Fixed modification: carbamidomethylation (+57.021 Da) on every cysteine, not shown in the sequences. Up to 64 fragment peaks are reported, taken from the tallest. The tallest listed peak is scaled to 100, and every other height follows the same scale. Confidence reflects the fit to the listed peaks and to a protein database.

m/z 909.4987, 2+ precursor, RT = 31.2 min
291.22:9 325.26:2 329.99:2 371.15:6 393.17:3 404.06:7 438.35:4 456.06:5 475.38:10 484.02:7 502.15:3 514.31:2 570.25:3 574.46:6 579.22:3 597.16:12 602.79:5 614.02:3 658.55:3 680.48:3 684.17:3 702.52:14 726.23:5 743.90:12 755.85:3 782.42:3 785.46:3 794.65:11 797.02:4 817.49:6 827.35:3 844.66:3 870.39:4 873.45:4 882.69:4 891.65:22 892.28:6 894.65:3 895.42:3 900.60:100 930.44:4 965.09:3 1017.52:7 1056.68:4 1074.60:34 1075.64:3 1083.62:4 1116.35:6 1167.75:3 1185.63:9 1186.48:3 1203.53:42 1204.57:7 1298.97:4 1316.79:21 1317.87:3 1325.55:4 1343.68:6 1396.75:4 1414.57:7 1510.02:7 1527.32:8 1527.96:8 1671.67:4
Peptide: ETTGLIEGSIDKVAIGSK
Assignment confidence: almost certain, 99%
Calculated mass: 1816.9782 Da | Intensity explained: 72% | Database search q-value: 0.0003
Peak assignments: [(291.22, "y3"), (371.15, "b4-H2O"), (404.06, "y4"), (475.38, "y5"), (502.15, "b5"), (574.46, "y6"), (597.16, "b6-H2O"), (702.52, "y7"), (726.23, "b7-H2O"), (743.90, "y15(2+)"), (794.65, "y16(2+)"), (817.49, "y8"), (870.39, "b9-H2O"), (900.60, "prec-H2O(2+)"), (930.44, "y9"), (1017.52, "y10"), (1056.68, "y11-H2O"), (1074.60, "y11"), (1075.64, "y11 isotope"), (1116.35, "b11"), (1185.63, "y12-H2O"), (1186.48, "y12-H2O isotope"), (1203.53, "y12"), (1204.57, "y12 isotope"), (1316.79, "y13"), (1317.87, "y13 isotope"), (1325.55, "b13-H2O"), (1343.68, "b13"), (1396.75, "b14-H2O"), (1414.57, "b14"), (1527.96, "b15")]

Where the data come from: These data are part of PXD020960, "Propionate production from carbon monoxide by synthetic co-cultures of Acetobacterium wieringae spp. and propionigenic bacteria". Organisms in this study: Acetobacterium wieringae and Anaerotignum neopropionicum DSM 3847. The sample: strain: Acetobacterium wieringae strain JM + Anaerotignum neopropionicum DSM 3847; material: cell pellet; treatment: carbon monoxide with 20 mM acetate; medium: basal medium with 1 mM formate, 0.1 g/L yeast extract, 20 mM acetate, CO/N2/CO2 (50:30:20) headspace; time: day 4; extract: SDS lysate, in-gel trypsin digest; fraction: gel slice 1. Peptides were generated by digestion with trypsin. MS2 spectra: CID, acquired on LTQ Orbitrap. Fragment m/z values are accurate only to about 0.5.